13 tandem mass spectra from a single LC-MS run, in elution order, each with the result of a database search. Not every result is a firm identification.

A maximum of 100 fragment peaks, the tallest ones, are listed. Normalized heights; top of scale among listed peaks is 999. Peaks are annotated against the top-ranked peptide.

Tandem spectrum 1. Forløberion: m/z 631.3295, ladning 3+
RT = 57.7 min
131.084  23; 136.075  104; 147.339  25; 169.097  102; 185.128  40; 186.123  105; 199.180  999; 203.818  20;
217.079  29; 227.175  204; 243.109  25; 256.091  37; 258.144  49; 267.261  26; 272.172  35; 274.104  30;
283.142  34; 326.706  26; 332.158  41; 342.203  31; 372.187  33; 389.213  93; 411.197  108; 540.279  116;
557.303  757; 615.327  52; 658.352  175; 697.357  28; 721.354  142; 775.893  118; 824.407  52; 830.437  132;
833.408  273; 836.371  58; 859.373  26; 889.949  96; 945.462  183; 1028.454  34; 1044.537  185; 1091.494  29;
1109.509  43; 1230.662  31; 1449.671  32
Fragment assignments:
y3	389.213
y5	557.303
y6	658.352
y8	830.437
y9	945.462
y10	1044.537
y11²⁺	615.327
y14²⁺	775.893
y15²⁺	833.408
y16²⁺	889.949
b2	227.175
b3	342.203
y2-NH3	258.144
y3-NH3	372.187
y5-NH3	540.279
y15-H2O²⁺	824.407
a2	199.180
internal-PA	169.097
internal-NQ	243.109
internal-DGT-H2O	256.091
internal-DGT	274.104
internal-PAN	283.142
internal-PANQ	411.197
imm. Y	136.075
Hits:
1. LLDGTYK(+57.02)VDTATPANQK [0.75]

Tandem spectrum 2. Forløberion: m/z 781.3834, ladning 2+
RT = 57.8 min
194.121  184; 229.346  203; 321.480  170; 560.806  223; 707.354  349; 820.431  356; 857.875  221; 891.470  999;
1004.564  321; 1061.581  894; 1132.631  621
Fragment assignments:
y5	707.354
y6	820.431
y7	891.470
y8	1004.564
y9	1061.581
y10	1132.631
Hits:
1. AGDDAAGLAISEK(+57.02)MR [0.35]

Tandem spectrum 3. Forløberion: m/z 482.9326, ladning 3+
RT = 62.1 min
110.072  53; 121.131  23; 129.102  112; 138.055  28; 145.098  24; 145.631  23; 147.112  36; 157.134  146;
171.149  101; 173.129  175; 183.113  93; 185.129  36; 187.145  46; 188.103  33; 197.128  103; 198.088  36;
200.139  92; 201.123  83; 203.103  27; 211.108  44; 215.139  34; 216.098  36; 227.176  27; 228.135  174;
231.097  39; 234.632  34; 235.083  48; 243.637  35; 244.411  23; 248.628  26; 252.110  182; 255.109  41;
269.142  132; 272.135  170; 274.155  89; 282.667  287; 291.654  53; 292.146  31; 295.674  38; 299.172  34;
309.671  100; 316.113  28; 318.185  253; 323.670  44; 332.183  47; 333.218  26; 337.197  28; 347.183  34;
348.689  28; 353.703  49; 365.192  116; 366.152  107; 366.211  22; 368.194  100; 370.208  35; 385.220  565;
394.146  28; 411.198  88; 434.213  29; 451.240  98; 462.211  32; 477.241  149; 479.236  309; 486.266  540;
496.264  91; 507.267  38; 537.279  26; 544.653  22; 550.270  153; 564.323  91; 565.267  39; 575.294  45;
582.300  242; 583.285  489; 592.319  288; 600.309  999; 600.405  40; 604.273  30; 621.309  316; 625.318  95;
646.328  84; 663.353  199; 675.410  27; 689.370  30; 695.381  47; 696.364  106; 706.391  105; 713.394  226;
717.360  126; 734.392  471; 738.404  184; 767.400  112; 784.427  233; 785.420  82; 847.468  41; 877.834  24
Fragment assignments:
y2	272.135
y3	385.220
y4	486.266
y4²⁺	243.637
y5	600.309
y6	713.394
y7	784.427
b2	228.135
b3	365.192
b4	479.236
b5	592.319
b6	663.353
b6²⁺	332.183
b7	734.392
b8	847.468
y2-NH3	255.109
y3-NH3	368.194
y4-H2O²⁺	234.632
y5-H2O	582.300
y5-NH3	583.285
y5-H2O²⁺	291.654
y5-NH3²⁺	292.146
y6-H2O	695.381
y6-NH3	696.364
y6-NH3²⁺	348.689
y7-NH3	767.400
b2-NH3	211.108
b3-H2O	347.183
b4-NH3	462.211
b5-NH3	575.294
b6-NH3	646.328
b6-NH3²⁺	323.670
b7-NH3	717.360
a2	200.139
a3	337.197
a4	451.240
a5	564.323
internal-IA-CO	157.134
internal-IA	185.129
internal-TL-CO	187.145
internal-NT-CO	188.103
internal-TL-H2O	197.128
internal-NT-H2O	198.088
internal-TL	215.139
internal-NT	216.098
internal-NH	252.110
internal-NIA	299.172
internal-NHN	366.152
internal-NIAA	370.208
imm. H	110.072
Hits:
1. INHNIAALNTLN(-17.03)R [0.75]

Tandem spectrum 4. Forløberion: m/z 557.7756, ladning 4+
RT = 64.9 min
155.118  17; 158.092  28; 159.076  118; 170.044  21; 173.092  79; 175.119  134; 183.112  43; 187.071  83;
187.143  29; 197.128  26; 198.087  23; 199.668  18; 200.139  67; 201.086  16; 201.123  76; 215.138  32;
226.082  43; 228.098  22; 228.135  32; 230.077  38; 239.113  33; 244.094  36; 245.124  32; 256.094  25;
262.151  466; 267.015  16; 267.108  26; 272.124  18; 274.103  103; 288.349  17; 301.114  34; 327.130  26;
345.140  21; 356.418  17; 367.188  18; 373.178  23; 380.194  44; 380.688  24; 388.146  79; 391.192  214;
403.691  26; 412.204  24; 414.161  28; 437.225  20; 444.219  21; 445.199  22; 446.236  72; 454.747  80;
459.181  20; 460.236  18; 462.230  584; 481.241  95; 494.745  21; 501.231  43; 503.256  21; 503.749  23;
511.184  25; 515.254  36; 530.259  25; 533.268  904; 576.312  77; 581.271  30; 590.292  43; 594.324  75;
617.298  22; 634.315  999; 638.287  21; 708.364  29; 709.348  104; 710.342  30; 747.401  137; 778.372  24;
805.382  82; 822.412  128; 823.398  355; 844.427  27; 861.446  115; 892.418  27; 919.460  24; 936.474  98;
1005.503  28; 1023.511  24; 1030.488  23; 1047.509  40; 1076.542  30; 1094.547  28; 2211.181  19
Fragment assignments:
y1	175.119
y2	262.151
y3	391.192
y4	462.230
y5	533.268
y6	634.315
y7	747.401
y8	861.446
y10	1047.509
b3	380.194
b4	481.241
b5	594.324
b6	708.364
b7	823.398
b7²⁺	412.204
b8	936.474
b9	1023.511
b10	1094.547
b18²⁺	919.460
y1-NH3	158.092
y2-NH3	245.124
y3-H2O	373.178
y4-H2O	444.219
y4-NH3	445.199
y5-H2O	515.254
y10-NH3	1030.488
y13-NH3²⁺	638.287
b5-H2O	576.312
b7-H2O	805.382
b7-NH3²⁺	403.691
b8-NH3²⁺	460.236
b9-H2O	1005.503
b9-H2O²⁺	503.256
b9-NH3²⁺	503.749
b10-H2O	1076.542
a2	215.138
internal-SA	159.076
internal-TA	173.092
internal-LS-H2O	183.112
internal-GE	187.071
internal-IN-CO	200.139
internal-AE	201.086
internal-LS	201.123
internal-EN-H2O	226.082
internal-IN	228.135
internal-NN(+0.98)	230.077
internal-HT	239.113
internal-EN	244.094
internal-SGE-H2O	256.094
internal-EH	267.108
internal-AAE	272.124
internal-SGE	274.103
internal-GEN	301.114
internal-ASGE	345.140
internal-SGEN	388.146
Hits:
1. LEHTINN(+0.98)LSASGENLTAAESR [0.65]
2. LEHTIN(+0.98)NLSASGENLTAAESR [0.35]
Protein match: Flagellin (hag, P02968); Position in protein: 242-262

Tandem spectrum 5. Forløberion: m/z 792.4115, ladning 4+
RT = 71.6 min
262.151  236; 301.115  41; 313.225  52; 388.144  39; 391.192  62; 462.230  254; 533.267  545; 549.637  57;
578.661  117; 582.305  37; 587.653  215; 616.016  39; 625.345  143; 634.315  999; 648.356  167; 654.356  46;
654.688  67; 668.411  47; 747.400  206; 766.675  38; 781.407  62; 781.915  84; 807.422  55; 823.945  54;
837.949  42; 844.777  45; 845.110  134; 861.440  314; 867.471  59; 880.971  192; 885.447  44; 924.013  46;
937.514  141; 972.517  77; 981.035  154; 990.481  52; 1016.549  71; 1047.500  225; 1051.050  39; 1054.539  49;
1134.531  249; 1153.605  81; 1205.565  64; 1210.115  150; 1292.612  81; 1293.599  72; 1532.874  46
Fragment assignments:
y2	262.151
y3	391.192
y4	462.230
y5	533.267
y6	634.315
y7	747.400
y8	861.440
y9	990.481
y10	1047.500
y11	1134.531
y12	1205.565
y13	1292.612
b3	313.225
b7	668.411
b14	1532.874
b15²⁺	823.945
b15³⁺	549.637
b16²⁺	880.971
b16³⁺	587.653
b17²⁺	937.514
b17³⁺	625.345
b18²⁺	981.035
b18³⁺	654.356
b19²⁺	1016.549
b23²⁺	1210.115
b24³⁺	844.777
b18-NH3²⁺	972.517
b20-H2O²⁺	1051.050
internal-GEN	301.115
internal-SGEN	388.144
b18³⁺ M+1	654.688
b24³⁺ M+1	845.110
Hits:
1. AKLGAVQN(+0.98)RLEHTINNLSASGENLTAAESR with an M+1 precursor [0.50]
2. AKLGAVQNRLEHTIN(+0.98)NLSASGENLTAAESR with an M+1 precursor [0.30]
3. AKLGAVQ(+0.98)NRLEHTINNLSASGENLTAAESR with an M+1 precursor [0.05]
Protein match: Flagellin (hag, P02968); Position in protein: 233-262

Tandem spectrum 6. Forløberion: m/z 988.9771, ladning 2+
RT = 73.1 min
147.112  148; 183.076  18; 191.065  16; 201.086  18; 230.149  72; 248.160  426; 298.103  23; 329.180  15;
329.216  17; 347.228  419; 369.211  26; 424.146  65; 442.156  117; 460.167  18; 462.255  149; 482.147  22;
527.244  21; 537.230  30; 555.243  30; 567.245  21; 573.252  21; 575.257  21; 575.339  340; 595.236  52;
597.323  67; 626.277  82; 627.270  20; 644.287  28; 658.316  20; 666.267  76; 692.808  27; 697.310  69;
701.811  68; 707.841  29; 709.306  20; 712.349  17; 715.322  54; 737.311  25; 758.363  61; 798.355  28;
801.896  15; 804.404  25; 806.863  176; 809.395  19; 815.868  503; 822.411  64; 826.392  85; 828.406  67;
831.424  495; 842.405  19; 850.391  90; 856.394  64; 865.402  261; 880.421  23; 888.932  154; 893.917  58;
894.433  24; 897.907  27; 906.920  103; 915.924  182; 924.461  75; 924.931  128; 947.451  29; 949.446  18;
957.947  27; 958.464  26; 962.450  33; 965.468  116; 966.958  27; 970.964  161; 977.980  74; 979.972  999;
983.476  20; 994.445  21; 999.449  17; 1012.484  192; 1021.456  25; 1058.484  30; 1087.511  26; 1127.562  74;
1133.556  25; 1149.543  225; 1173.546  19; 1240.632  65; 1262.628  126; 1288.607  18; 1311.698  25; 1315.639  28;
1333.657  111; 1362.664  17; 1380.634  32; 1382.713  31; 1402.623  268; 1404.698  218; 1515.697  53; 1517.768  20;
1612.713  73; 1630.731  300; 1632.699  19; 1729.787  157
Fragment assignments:
y1	147.112
y2	248.160
y3	347.228
y4	462.255
y5	575.339
y6	712.349
y7	826.392
y9	1012.484
y10	1149.543
y11	1262.628
y12	1333.657
y13	1404.698
y14	1517.768
y16²⁺	831.424
y17²⁺	888.932
y18²⁺	924.461
b2	201.086
b5	460.167
b6	573.252
b7	644.287
b8	715.322
b9	828.406
b10	965.468
b14	1402.623
b14²⁺	701.811
b15	1515.697
b15²⁺	758.363
b16	1630.731
b16²⁺	815.868
b17	1729.787
b17²⁺	865.402
b18²⁺	915.924
y2-H2O	230.149
y3-H2O	329.216
y12-H2O	1315.639
y16-H2O²⁺	822.411
y17-NH3²⁺	880.421
b2-H2O	183.076
b3-H2O	298.103
b5-H2O	442.156
b6-H2O	555.243
b7-H2O	626.277
b8-H2O	697.310
b10-H2O	947.451
b12-H2O	1133.556
b14-H2O²⁺	692.808
b16-H2O	1612.713
b16-H2O²⁺	806.863
b17-H2O²⁺	856.394
b18-H2O²⁺	906.920
parent-H2O²⁺	979.972
internal-GSIA	329.180
Hits:
1. EADGSIAALHSVNDLDVTK plus a sodium ion in place of a proton (+21.982 Da), site not determined [0.90]
Protein match: Flagellin (hag, P02968); Position in protein: 183-201

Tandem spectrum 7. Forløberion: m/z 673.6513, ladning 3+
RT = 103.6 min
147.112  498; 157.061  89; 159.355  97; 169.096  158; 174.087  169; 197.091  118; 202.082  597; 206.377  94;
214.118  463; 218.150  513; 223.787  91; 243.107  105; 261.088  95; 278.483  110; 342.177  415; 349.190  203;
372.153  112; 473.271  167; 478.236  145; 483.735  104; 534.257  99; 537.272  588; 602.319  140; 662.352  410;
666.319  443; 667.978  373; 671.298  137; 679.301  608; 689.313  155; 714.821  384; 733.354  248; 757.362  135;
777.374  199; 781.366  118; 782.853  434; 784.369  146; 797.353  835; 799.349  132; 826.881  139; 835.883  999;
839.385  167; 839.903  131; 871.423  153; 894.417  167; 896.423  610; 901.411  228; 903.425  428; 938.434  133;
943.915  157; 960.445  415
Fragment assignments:
y1	147.112
y2	218.150
y3	349.190
y4	478.236
y6	662.352
y7	777.374
y14²⁺	782.853
y15²⁺	839.385
y16²⁺	903.425
y17²⁺	960.445
b2	214.118
b3	342.177
y16-H2O²⁺	894.417
b2-NH3	197.091
parent-NH3³⁺	667.978
Hits:
1. VNQIGTLTETFDAIEMAK with a calcium ion in place of two protons (+37.947 Da); the site is not settled [0.90]
Protein match: Enolase (eno, P37869); Position in protein: 340-357

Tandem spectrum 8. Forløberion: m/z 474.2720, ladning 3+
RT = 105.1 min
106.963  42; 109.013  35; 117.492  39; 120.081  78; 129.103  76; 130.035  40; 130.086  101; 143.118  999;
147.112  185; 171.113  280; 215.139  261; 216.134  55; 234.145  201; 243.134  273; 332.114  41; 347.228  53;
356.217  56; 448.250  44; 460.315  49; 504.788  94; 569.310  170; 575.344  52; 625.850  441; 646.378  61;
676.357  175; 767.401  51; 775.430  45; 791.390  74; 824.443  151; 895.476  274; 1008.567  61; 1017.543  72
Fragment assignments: no assignments
Hits: unidentified

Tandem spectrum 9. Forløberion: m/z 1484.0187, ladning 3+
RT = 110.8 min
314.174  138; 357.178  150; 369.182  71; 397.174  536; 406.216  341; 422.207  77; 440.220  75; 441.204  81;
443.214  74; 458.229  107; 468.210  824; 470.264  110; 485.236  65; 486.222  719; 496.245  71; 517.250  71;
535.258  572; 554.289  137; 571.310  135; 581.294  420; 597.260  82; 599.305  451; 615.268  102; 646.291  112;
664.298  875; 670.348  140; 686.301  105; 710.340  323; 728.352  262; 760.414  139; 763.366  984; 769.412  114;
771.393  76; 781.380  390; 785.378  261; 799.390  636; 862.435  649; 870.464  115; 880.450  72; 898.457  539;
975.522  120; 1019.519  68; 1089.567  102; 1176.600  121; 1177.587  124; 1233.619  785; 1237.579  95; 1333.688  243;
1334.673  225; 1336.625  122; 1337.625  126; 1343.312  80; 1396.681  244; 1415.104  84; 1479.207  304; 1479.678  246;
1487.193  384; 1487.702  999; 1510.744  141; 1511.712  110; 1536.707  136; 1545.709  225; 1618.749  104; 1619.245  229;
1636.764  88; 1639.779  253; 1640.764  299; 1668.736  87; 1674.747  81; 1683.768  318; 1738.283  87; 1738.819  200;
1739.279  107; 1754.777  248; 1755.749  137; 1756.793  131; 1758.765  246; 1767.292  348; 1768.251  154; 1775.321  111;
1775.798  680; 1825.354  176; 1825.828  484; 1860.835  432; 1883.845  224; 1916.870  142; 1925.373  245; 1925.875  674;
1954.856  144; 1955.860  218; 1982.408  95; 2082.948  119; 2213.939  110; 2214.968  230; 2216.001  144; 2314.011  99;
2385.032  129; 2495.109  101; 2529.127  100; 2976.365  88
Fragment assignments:
y3	406.216
y4	535.258
y5	664.298
y6	763.366
y7	862.435
y8	975.522
y9	1089.567
y10	1176.600
y11	1233.619
y12	1396.681
y13	1510.744
y14	1639.779
y15	1754.777
y16	1883.845
y17	1954.856
y18	2082.948
y19	2213.939
y26²⁺	1487.702
y28²⁺	1618.749
y31²⁺	1775.798
y32²⁺	1825.354
y33²⁺	1860.835
y34²⁺	1925.373
b5	486.222
b6	599.305
b7	728.352
b8	799.390
b9	898.457
y4-H2O	517.250
y5-H2O	646.291
y22-NH3	2495.109
y27-NH3²⁺	1536.707
y29-NH3²⁺	1674.747
y30-H2O²⁺	1738.283
y31-NH3²⁺	1767.292
y34-NH3²⁺	1916.870
b4-H2O	397.174
b5-H2O	468.210
b6-H2O	581.294
b7-H2O	710.340
b8-H2O	781.380
b9-H2O	880.450
b16-H2O	1668.736
a5	458.229
a6	571.310
a8	771.393
a9	870.464
internal-EAI	314.174
internal-GVEA	357.178
internal-DPN(+0.98)L	441.204
internal-EAIE	443.214
y28²⁺ M+1	1619.245
y34²⁺ M+1	1925.875
y17 M+1	1955.860
Hits:
1. EGVEAIEAVGQEFDPN(+0.98)LHQAVMQAEDENYGSNIVVEEMQK with an M+2 precursor [0.40]
2. EGVEAIEAVGQEFDPNLHQAVMQ(+0.98)AEDENYGSNIVVEEMQK with an M+2 precursor [0.25]
3. EGVEAIEAVGQEFDPNLHQ(+0.98)AVMQAEDENYGSNIVVEEMQK with an M+2 precursor [0.15]
4. EGVEAIEAVGQEFDPNLHQAVMQAEDEN(+0.98)YGSNIVVEEMQK with an M+2 precursor [0.05]
Protein match: Protein GrpE (grpE, P15874); Position in protein: 130-169

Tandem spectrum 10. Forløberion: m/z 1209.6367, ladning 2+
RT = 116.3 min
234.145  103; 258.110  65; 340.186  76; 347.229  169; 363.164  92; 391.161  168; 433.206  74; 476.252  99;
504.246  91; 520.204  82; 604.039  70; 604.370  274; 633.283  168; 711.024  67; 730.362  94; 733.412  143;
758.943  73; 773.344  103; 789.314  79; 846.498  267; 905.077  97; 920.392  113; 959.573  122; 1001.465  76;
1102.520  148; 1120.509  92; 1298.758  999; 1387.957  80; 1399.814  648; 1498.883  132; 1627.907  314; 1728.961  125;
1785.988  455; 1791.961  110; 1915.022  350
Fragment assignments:
y2	234.145
y3	347.229
y6	604.370
y7	733.412
y8	846.498
y9	959.573
y12	1298.758
y13	1399.814
y14	1498.883
y15	1627.907
y16	1728.961
y17	1785.988
y18	1915.022
b4	433.206
b5	504.246
b6	633.283
b9	920.392
b11	1120.509
b8-H2O	773.344
b10-H2O	1001.465
b11-H2O	1102.520
a5	476.252
internal-AEG	258.110
internal-PEL	340.186
internal-N(+0.98)GFA	391.161
Hits:
1. LN(+0.98)GFAEGTEVTPELLLETGVISK [0.95]
Mass error: +0.5 ppm; Protein match: Large ribosomal subunit protein uL15 (rplO, P19946); Position in protein: 82-104; Residues the ladder does not order: L1-F4, P12-L14, T18-V20, S22-K23

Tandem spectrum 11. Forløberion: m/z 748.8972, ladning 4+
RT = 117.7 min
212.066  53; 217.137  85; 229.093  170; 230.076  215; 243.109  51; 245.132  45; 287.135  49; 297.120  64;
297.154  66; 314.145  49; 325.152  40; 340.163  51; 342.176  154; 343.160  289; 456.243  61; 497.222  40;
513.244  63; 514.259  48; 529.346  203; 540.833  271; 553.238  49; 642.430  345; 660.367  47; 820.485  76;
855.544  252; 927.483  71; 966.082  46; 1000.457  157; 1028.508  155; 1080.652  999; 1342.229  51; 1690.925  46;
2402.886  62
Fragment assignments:
y4	529.346
y5	642.430
y7	855.544
y9	1080.652
y9²⁺	540.833
b2	230.076
b3	343.160
b4	456.243
b10	1028.508
y11-NH3²⁺	660.367
b2-H2O	212.066
b3-H2O	325.152
internal-ML-CO	217.137
internal-NQ	243.109
internal-ML	245.132
internal-SQA	287.135
internal-QAN	314.145
internal-PQN	340.163
internal-QNV	342.176
Hits:
1. N(+0.98)NILSQASQAMLAQANQQPQNVLQLLR [0.30]
2. NN(+0.98)ILSQASQAMLAQANQQPQNVLQLLR [0.25]
3. NNILSQASQAMLAQAN(+0.98)QQPQNVLQLLR [0.10]

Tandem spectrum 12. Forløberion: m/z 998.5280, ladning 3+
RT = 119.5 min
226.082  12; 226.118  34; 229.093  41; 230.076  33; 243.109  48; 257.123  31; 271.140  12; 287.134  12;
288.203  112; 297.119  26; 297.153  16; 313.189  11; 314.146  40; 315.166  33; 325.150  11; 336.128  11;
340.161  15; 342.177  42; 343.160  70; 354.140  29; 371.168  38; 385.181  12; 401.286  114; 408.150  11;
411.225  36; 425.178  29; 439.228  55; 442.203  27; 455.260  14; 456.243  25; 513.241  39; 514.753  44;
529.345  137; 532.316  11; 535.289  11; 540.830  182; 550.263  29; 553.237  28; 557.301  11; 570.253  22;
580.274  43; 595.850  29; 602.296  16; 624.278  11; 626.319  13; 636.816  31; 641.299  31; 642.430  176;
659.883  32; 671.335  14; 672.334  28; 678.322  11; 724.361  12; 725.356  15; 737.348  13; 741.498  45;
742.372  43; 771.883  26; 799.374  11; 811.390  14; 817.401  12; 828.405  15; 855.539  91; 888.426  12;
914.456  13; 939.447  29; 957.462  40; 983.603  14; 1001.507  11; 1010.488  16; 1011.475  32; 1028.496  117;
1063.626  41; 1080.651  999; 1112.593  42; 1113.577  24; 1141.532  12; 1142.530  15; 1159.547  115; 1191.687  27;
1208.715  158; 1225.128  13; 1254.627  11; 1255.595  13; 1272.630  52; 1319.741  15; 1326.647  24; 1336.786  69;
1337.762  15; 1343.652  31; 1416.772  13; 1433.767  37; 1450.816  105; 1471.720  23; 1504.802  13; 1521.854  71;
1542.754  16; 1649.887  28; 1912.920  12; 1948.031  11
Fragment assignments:
y2	288.203
y3	401.286
y4	529.345
y5	642.430
y6	741.498
y7	855.539
y8	983.603
y9	1080.651
y9²⁺	540.830
y10	1208.715
y11	1336.786
y12	1450.816
y13	1521.854
y14	1649.887
b2	229.093
b3	342.177
b4	455.260
y9-NH3	1063.626
y9-NH3²⁺	532.316
y10-NH3	1191.687
y11-NH3	1319.741
y12-NH3	1433.767
y17-NH3	1948.031
b3-NH3	325.150
b7-NH3	724.361
b8-NH3	811.390
b9-NH3	939.447
b10-NH3	1010.488
b11-NH3	1141.532
b12-NH3	1254.627
internal-QP	226.118
internal-NQ	243.109
internal-QQ	257.123
internal-AQA	271.140
internal-SQA	287.134
internal-LAQ	313.189
internal-QAN	314.146
internal-PQN	340.161
internal-NQQ	371.168
internal-AQAN	385.181
internal-PQNV	439.228
internal-QANQ	442.203
b11-NH3 M+1	1142.530
Hits:
1. NNILSQASQAMLAQANQQPQNVLQLLR with an M+2 precursor [0.90]
Residues the ladder does not order: S5-A13, L26-R27

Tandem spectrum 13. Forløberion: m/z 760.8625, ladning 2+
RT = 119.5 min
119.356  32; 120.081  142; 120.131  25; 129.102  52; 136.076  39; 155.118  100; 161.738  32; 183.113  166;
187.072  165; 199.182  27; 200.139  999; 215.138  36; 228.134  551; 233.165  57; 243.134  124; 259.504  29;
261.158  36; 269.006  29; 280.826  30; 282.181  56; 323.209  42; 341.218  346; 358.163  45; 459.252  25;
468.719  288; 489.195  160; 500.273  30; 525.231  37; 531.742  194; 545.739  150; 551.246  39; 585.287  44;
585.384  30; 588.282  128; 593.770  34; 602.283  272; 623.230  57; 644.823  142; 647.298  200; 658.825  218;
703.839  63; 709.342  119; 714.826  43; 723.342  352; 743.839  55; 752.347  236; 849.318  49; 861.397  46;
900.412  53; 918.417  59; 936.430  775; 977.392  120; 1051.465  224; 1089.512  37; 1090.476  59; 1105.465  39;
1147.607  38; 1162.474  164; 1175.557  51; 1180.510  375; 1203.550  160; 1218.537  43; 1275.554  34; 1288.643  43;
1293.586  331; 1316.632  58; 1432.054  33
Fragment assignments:
y8	936.430
y9	1051.465
y10	1180.510
y11	1293.586
b2	228.134
b3	341.218
b5	585.287
b7	849.318
b8	977.392
b9	1090.476
b10	1203.550
b11	1316.632
y2-H2O	187.072
y8-H2O	918.417
y10-H2O	1162.474
y11-H2O	1275.554
b3-H2O	323.209
a2	200.139
a10	1175.557
a11	1288.643
parent-NH3²⁺	752.347
internal-LE-CO	215.138
internal-LE	243.134
internal-LED	358.163
Hits:
1. NLLEDPEQLLLEG with a calcium ion in place of two protons (+37.947 Da); the site is not settled [0.90]
Protein match: Dihydrolipoyllysine-residue succinyltransferase component of 2-oxoglutarate dehydrogenase complex (odhB, P16263); Position in protein: 405-417

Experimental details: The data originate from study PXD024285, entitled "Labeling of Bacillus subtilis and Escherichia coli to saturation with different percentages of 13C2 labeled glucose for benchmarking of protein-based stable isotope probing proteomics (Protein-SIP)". Organisms in this study: Escherichia coli and Bacillus subtilis subsp. subtilis 6051-HGW. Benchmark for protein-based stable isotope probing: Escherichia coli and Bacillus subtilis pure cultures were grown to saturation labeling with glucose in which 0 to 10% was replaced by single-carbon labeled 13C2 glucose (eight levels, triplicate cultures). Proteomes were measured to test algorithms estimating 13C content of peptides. Sample conditions: strain: ATCC 6051; material: cells; medium: Bacillus minimal medium with glucose; treatment: glucose-2-13C labeling; dose: 0% 13C2 glucose (natural abundance). The protein sample was treated with trypsin for digestion. Fragmentation: HCD; instrument: Q Exactive Plus.